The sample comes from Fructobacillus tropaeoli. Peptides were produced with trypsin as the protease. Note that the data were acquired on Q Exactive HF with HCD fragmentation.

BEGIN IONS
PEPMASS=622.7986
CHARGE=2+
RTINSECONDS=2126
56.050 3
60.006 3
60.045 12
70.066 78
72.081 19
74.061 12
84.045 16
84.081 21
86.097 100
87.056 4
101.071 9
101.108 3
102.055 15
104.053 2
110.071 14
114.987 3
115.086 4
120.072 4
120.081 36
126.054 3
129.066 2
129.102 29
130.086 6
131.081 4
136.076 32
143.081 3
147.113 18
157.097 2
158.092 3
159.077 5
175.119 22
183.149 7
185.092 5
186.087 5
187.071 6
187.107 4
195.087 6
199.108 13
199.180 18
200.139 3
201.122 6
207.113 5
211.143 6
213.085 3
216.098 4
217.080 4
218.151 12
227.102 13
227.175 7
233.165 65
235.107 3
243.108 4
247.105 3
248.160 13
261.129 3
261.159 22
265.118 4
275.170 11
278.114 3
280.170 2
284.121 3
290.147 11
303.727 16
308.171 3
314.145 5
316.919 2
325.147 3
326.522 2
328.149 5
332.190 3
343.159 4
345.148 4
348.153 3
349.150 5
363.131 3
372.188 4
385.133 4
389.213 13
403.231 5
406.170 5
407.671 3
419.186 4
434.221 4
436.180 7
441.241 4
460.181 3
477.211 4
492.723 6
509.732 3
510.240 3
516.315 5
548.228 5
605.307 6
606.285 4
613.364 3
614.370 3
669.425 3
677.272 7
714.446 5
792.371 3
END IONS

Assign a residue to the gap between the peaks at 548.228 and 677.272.
Measured gap 129.044 versus residue mass 129.043: a match to glutamate (E).

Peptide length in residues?
10 residues.

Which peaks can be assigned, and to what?
imm. E-H2O at 84.045, imm. L/I at 86.097, imm. E at 102.055, imm. H at 110.071, imm. F at 120.081, y(1)-NH3 at 158.092, y(1) at 175.119, a(2) at 233.165, b(2) at 261.159, y(2) at 290.147, int LGH at 308.171, y(6)^2+ at 407.671, y(3) at 419.186, y(7)^2+ at 436.180, y(8)^2+ at 492.723, y(4) at 548.228, y(5) at 677.272

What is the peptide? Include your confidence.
{"FILGHEEEDR": "99%"}